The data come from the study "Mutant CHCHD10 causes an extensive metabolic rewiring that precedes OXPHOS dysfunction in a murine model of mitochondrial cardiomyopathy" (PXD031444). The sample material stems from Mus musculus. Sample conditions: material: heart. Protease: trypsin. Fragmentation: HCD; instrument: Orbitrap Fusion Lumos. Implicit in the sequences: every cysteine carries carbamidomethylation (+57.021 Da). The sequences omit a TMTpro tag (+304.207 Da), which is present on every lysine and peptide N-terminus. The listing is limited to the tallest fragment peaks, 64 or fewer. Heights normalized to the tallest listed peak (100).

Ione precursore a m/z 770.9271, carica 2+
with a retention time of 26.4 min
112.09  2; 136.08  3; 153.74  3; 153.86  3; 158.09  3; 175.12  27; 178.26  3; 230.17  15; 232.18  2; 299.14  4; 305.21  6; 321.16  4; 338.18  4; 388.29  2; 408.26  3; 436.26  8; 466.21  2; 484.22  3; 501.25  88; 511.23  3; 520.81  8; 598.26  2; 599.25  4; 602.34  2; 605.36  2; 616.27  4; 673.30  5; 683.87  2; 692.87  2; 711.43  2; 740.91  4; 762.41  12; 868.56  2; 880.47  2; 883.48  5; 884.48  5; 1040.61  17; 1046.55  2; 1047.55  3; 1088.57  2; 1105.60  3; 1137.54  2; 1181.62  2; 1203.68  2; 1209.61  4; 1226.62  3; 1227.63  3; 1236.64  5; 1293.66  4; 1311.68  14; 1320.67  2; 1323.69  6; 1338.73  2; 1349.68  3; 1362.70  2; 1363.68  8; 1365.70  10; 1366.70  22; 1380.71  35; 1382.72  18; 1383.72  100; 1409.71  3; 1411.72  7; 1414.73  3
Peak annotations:
112.09 R-NH3 immonium
136.08 Y immonium
158.09 y1-NH3
175.12 y1
305.21 cleaved tag
321.16 y2-NH3
338.18 y2
408.26 a1
436.26 b1
484.22 y3-NH3
501.25 y3
520.81 b4^2
598.26 y4-H2O
599.25 y4-NH3
602.34 b5^2
605.36 int KGD
616.27 y4
673.30 y5
683.87 b6^2
762.41 p-NH3^2
868.56 b2
1040.61 b4
1088.57 y6-NH3
1105.60 y6
1203.68 b5
Best match: MKGDYYR, confident, 99%
PTMs: only the fixed ones | Chemical formula: C57[13C]14H111N13[15N]4O18S | Mass error: +2.1 ppm | Share of listed intensity explained: 41% | Bonds covered: 6 of 6 | Stretches of unproven order: none